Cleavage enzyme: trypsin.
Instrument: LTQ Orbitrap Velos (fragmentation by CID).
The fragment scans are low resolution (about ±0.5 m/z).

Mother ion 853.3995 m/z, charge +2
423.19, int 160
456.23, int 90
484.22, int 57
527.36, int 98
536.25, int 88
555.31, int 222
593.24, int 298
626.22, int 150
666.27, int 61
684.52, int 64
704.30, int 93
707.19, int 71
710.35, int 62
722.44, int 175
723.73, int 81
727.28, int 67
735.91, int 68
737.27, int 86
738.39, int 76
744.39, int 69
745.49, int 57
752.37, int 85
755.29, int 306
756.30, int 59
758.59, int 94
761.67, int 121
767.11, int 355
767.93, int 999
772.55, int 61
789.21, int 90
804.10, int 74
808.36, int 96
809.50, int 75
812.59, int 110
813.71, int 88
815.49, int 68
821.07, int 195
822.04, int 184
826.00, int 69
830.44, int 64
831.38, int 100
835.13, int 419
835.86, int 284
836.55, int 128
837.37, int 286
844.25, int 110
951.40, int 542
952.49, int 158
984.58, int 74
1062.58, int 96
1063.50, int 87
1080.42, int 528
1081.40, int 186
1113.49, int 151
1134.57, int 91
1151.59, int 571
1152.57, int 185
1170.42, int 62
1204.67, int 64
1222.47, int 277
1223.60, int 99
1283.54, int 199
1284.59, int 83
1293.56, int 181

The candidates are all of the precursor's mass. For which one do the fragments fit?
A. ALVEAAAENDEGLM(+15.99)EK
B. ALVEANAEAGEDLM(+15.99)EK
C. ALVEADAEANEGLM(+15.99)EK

A, sequence ALVEAAAENDEGLM(+15.99)EK.

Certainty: firm, 99%
Peak annotations: 423.19 (y(3)) | 456.23 (a(5)) | 484.22 (b(5)) | 527.36 (a(6)) | 536.25 (y(4)) | 555.31 (b(6)) | 593.24 (y(5)) | 626.22 (b(7)) | 704.30 (y(6)-H2O) | 722.44 (y(6)) | 755.29 (b(8)) | 756.30 (b(8) 13C) | 837.37 (y(7)) | 844.25 (prec-H2O++) | 951.40 (y(8)) | 952.49 (y(8) 13C) | 984.58 (b(10)) | 1080.42 (y(9)) | 1081.40 (y(9) 13C) | 1113.49 (b(11)) | 1151.59 (y(10)) | 1152.57 (y(10) 13C) | 1170.42 (b(12)) | 1222.47 (y(11)) | 1223.60 (y(11) 13C) | 1283.54 (b(13)) | 1284.59 (b(13) 13C) | 1293.56 (y(12))